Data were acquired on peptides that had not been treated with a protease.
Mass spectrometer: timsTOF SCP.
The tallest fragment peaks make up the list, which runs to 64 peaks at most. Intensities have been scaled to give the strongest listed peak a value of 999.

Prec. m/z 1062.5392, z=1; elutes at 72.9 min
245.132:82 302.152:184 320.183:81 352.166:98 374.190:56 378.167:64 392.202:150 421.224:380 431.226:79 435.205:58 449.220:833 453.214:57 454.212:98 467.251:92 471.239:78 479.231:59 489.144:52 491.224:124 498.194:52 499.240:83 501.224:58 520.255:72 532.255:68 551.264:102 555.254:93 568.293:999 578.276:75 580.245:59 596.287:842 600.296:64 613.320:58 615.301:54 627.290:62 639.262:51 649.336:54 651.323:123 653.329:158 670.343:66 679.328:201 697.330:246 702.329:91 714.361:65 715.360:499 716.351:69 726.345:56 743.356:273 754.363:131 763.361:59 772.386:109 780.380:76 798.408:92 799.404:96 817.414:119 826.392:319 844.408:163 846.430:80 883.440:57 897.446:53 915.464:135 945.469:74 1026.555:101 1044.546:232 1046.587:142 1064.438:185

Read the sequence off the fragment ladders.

Given a precursor m/z of 1062.5392 and a charge of 1+, the neutral mass equals 1061.532 Da.

y ladder from the C-terminus, baseline water + proton = 19.018:
y 320.183: +301.165 = an unresolved gap
y 467.251: +147.068 = F
y 915.464: +448.213 = an unresolved gap
MH+ exceeds the last y ion by 147.08, corresponding to F

Starting from a proton (1.007), the b series reads from the N-terminus:
b2 245.132: +244.125 = possibly F + P, or L/I + M
b3 392.202: +147.070 = F
b4 449.220: +57.018 = G
b5 596.287: +147.067 = F
b6 743.356: +147.069 = F
b7 844.408: +101.052 = T
b8 945.469: +101.061 = T
Final b -> MH+ less water: 99.06 = V

From b 245.132, y 915.464 and the neutral mass: 97.05 = P

The matched sequence, FPFGFFTTV, has a theoretical mass of 1061.522 Da.

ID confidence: near certain, 99%
Interpreted peaks: 568.293 a5; 596.287 b5; 449.220 b4; 715.360 a6; 421.224 a4; 826.392 b7-H2O; 743.356 b6; 697.330 internal-PFGFFT; 302.152 internal-PFG; 844.408 b7; 653.329 y6-H2O; 392.202 b3; 915.464 y8; 352.166 internal-FGF; 467.251 y4; 499.240 internal-FGFF; 245.132 b2; 320.183 y3; 578.276 b5-H2O; 945.469 b8; 716.351 a6 M+1; 453.214 internal-GFFT; 897.446 y8-H2O